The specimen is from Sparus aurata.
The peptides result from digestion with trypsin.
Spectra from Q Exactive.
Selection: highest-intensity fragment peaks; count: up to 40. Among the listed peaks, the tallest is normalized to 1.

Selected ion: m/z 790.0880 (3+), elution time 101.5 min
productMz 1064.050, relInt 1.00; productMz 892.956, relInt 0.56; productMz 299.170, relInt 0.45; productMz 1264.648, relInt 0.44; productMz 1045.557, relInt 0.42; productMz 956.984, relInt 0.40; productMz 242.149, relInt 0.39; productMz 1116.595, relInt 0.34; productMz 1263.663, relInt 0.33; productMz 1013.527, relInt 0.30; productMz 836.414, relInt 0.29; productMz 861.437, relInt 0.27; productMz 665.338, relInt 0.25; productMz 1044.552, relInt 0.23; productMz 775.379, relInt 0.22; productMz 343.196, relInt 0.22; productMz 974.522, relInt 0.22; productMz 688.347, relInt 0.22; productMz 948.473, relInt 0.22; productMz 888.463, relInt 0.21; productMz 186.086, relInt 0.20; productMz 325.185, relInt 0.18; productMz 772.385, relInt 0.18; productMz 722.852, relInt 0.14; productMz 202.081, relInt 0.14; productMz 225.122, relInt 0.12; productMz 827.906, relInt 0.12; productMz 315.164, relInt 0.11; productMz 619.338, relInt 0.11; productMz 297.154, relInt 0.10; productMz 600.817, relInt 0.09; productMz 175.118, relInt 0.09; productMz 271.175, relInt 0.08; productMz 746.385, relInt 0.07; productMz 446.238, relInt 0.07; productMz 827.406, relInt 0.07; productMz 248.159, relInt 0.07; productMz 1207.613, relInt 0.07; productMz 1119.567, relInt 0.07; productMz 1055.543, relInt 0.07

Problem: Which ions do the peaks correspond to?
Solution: 175.118 -> y1; 225.122 -> b2-NH3; 242.149 -> b2; 299.170 -> int. AVQ; 325.185 -> b3-H2O; 343.196 -> b3; 600.817 -> y10²⁺; 665.338 -> y11²⁺; 722.852 -> y12²⁺; 772.385 -> y13²⁺; 827.406 -> y14-H2O²⁺; 827.906 -> y14-NH3²⁺; 836.414 -> y14²⁺; 892.956 -> y15²⁺; 956.984 -> y16²⁺; 1013.527 -> y17²⁺; 1055.543 -> y18-NH3²⁺; 1064.050 -> y18²⁺; 1119.567 -> y19-NH3²⁺

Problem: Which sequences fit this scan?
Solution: IQTLQLQVDEAEERELAVQR (0.99)

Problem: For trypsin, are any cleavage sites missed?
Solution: The chain stayed uncut after R14, which makes 1.

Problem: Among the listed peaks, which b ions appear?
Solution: b2 and b3.